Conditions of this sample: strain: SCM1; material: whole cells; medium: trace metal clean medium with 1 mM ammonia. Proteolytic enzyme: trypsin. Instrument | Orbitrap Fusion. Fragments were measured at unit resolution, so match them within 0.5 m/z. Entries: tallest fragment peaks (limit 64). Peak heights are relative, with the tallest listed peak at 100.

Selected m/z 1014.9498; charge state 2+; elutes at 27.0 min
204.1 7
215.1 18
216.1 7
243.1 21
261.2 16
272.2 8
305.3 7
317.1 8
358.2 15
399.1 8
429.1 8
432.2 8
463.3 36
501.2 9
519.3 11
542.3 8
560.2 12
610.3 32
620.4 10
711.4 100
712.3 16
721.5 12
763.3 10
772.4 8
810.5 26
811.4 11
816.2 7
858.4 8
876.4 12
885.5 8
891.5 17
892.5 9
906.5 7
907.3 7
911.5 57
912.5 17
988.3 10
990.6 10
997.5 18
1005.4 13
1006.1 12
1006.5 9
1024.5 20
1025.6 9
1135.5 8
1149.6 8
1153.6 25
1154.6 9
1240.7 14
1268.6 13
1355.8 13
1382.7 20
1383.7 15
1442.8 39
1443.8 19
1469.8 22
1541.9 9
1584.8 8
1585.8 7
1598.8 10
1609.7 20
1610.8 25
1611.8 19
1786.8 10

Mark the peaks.
711.4 is y6; 911.5 is y8; 463.3 is y4; 610.3 is y5; 810.5 is y7; 1153.6 is y10; 1469.8 is y13; 243.1 is b2; 1382.7 is y12; 1024.5 is y9; 215.1 is a2; 912.5 is y8 M+1; 261.2 is y2; 712.3 is y6 M+1; 1383.7 is y12 M+1; 358.2 is b3; 1268.6 is y11; 1005.4 is b9; 876.4 is b8; 1006.1 is precursor-H2O 2+; 560.2 is b5; 811.4 is y7 M+1; 1786.8 is y16; 988.3 is b9-NH3; 1154.6 is y10 M+1; 1025.6 is y9 M+1; 542.3 is b5-H2O; 858.4 is b8-H2O; 1584.8 is y14; 1135.5 is y10-H2O; 1585.8 is y14 M+1

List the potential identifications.
IEDSDSNDELTVTFSDNK - 0.99